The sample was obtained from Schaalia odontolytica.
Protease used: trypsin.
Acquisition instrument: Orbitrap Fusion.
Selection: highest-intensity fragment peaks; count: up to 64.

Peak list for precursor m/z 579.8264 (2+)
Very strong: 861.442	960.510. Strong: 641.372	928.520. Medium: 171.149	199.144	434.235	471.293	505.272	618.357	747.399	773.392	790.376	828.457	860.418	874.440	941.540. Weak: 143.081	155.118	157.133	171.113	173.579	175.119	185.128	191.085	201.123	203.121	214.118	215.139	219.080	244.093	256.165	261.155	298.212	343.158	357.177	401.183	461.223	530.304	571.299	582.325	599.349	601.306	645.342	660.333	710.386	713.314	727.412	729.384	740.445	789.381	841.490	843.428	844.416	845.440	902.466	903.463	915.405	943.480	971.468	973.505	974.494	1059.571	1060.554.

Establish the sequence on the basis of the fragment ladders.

The precursor sits at m/z 579.8264 with charge 2+, so the neutral mass is 1157.638 Da.

y-ion ladder, read starting at the C-terminus, from H2O plus a proton (19.018):
y1 175.119: +156.101 = R
y? 434.235: +259.116 = tentatively C(+57.02) + V, or K + M, or M + Q, order unknown
y? 505.272: +71.037 = A
y? 618.357: +113.085 = L/I
y? 747.399: +129.042 = E
y? 861.442: +114.043 = N
y? 960.510: +99.068 = V
y? 1059.571: +99.061 = V
MH+ exceeds the last y ion by 99.07, corresponding to V

b series, read from the N-terminus, starting from a proton (1.007):
b2 199.144: +198.137 = a gap consistent with V + V
b3 298.212: +99.068 = V

That gives VVVNELA<gap 259.116>R; these steps do not settle the rest. L stands for leucine or isoleucine, which have the same mass.

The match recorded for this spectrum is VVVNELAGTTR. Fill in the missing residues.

259.116 = GTT (calculated 259.117)
The whole peptide comes to 1157.640 Da, against 1157.638 measured.

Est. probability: 0.99
Peak assignments:
175.119,y_1
434.235,y_4
505.272,y_5
618.357,y_6
747.399,y_7
861.442,y_8
960.510,y_9
1059.571,y_10
199.144,b_2
298.212,b_3
729.384,y_7-18
843.428,y_8-18
844.416,y_8-17
943.480,y_9-17
171.149,a_2
157.133,internal-LA-28
185.128,internal-LA
214.118,internal-VN
244.093,internal-NE
343.158,internal-VNE
357.177,internal-NEL